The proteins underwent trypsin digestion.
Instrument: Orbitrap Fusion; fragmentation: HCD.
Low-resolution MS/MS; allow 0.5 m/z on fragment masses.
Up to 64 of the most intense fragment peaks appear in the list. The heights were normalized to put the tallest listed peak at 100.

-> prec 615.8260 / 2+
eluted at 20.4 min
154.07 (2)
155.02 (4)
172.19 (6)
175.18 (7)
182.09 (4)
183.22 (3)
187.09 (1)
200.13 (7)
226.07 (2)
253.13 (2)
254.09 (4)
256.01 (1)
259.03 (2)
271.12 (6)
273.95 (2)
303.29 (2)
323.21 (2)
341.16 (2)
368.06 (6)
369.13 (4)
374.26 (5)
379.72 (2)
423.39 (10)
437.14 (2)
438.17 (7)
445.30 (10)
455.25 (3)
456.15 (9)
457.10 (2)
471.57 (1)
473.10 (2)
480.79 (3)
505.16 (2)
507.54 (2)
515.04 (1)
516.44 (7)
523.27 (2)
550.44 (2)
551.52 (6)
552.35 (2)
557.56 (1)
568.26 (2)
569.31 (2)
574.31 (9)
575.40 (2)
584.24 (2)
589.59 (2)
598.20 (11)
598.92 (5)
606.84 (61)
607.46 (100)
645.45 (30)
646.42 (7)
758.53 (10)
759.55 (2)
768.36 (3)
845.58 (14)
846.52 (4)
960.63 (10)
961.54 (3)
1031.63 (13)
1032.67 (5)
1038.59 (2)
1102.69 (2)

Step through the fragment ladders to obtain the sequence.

The 2+ precursor at m/z 615.8260 corresponds to a neutral mass of 1229.637 Da.

y series, reading in from the C-terminus, initial value water plus a proton (19.018):
y1 175.18: +156.16 = R
y2 303.29: +128.11 = K/Q
y3 374.26: +70.97 = A
y4 445.30: +71.04 = A
y5 574.31: +129.01 = E
y6 645.45: +71.14 = A
y7 758.53: +113.08 = L/I
y8 845.58: +87.05 = S
y9 960.63: +115.05 = D
y10 1031.63: +71.00 = A
y11 1102.69: +71.06 = A
Last y -> MH+ (whole peptide): 127.95 = K/Q

b-ion series, N-terminus onward, starting at 1.007 (a proton):
b2 200.13: +199.12 = a gap (could be A + K/Q, in either order)
b3 271.12: +70.99 = A

The peptide QAADSIAEAAKR is the match, with a theoretical mass of 1229.636 Da. These steps cannot tell L from I or K from Q.

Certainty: 0.99
Marked peaks:
* 172.19 = a2
* 175.18 = y1
* 182.09 = b2-H2O
* 200.13 = b2
* 253.13 = b3-H2O
* 254.09 = b3-NH3
* 271.12 = b3
* 303.29 = y2
* 323.21 = y6 2+
* 374.26 = y3
* 423.39 = y8 2+
* 445.30 = y4
* 455.25 = b5-H2O
* 456.15 = b5-NH3
* 457.10 = b5-NH3 isotope
* 480.79 = y9 2+
* 516.44 = y10 2+
* 569.31 = b6-NH3
* 574.31 = y5
* 575.40 = y5 isotope
* 606.84 = parent-H2O 2+
* 645.45 = y6
* 646.42 = y6 isotope
* 758.53 = y7
* 759.55 = y7 isotope
* 768.36 = b8-H2O
* 845.58 = y8
* 846.52 = y8 isotope
* 960.63 = y9
* 961.54 = y9 isotope
* 1031.63 = y10
* 1032.67 = y10 isotope
* 1038.59 = b11-H2O
* 1102.69 = y11